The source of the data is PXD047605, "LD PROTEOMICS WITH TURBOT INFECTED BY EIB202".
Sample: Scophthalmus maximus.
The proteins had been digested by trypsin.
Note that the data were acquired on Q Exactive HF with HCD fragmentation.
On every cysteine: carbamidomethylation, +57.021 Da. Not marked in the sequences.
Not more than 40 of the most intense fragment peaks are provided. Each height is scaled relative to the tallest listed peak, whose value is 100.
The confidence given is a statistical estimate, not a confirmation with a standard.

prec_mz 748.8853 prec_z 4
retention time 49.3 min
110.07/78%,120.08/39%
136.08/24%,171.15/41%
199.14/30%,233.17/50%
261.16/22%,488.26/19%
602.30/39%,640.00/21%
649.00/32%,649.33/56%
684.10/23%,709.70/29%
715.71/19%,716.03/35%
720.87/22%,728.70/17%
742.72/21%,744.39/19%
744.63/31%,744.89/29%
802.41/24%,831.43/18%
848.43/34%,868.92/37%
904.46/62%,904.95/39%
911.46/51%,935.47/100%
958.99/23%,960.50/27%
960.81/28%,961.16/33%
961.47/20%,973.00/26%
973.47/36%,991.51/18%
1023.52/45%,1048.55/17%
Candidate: IFTLDHTLRPHEEAFHISVFNAAGNR
Certainty: strong, 90%
Modified residues: none
Molecular formula: C135H202N40O38
Matched intensity: 56%
Order not shown by the fragments: T3-F15, V19-F20, A22-R26
Marked peaks:
110.07/78% (Imm-H),120.08/39% (Imm-F)
136.08/24% (unknown),171.15/41% (unknown)
199.14/30% (unknown),233.17/50% (a2)
261.16/22% (b2),488.26/19% (y5)
602.30/39% (y6),640.00/21% (unknown)
649.00/32% (b16^3),649.33/56% (b16^3 isotope)
684.10/23% (unknown),709.70/29% (unknown)
715.71/19% (b18^3),716.03/35% (unknown)
720.87/22% (unknown),728.70/17% (unknown)
742.72/21% (unknown),744.39/19% (p-18^4)
744.63/31% (p-17^4),744.89/29% (p-17^4 isotope)
802.41/24% (unknown),831.43/18% (unknown)
848.43/34% (y8),868.92/37% (unknown)
904.46/62% (b15^2),904.95/39% (unknown)
911.46/51% (y24^3),935.47/100% (y9)
958.99/23% (unknown),960.50/27% (y25^3)
960.81/28% (unknown),961.16/33% (unknown)
961.47/20% (unknown),973.00/26% (b16^2)
973.47/36% (unknown),991.51/18% (unknown)
1023.52/45% (unknown),1048.55/17% (y10)